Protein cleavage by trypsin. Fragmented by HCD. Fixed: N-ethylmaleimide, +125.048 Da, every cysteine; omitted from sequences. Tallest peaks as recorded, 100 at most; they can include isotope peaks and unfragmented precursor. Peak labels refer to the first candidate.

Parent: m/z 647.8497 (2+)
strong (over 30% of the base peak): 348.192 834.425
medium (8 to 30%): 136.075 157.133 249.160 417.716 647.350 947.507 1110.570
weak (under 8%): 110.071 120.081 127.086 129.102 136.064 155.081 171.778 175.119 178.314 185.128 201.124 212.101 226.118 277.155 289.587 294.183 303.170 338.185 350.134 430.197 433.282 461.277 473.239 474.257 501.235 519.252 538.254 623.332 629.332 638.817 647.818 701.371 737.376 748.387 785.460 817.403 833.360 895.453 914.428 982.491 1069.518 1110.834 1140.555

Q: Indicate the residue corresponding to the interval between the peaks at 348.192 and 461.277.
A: With a residue mass of 113.084, leucine or isoleucine (L/I) matches the gap of 113.085.

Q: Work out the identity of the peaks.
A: y1 +R 175.12, y2 +Y 338.19, y4 +WV 623.33, y5 +N 737.38, y6 +P 834.43, y6++ 417.72, y7 +I 947.51, y7++ 474.26, y8 +Y 1110.57, b2 +AL 185.13, b3 +Y 348.19, b4 +I 461.28, y6-NH3 817.40, a2 157.13, a4 433.28, internal PN 212.10, internal LY-CO 249.16, internal LY 277.16, immonium Y 136.08

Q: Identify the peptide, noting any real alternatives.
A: ALYIPNWVYR (prob. 0.99)

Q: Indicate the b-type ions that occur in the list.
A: b2, b3 and b4.

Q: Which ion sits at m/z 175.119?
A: m/z 175.119 is assigned as y1, that is, the last residue (R), charge 1+.

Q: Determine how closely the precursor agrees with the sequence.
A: Error in ppm: -1.7 (calculated m/z 647.8508).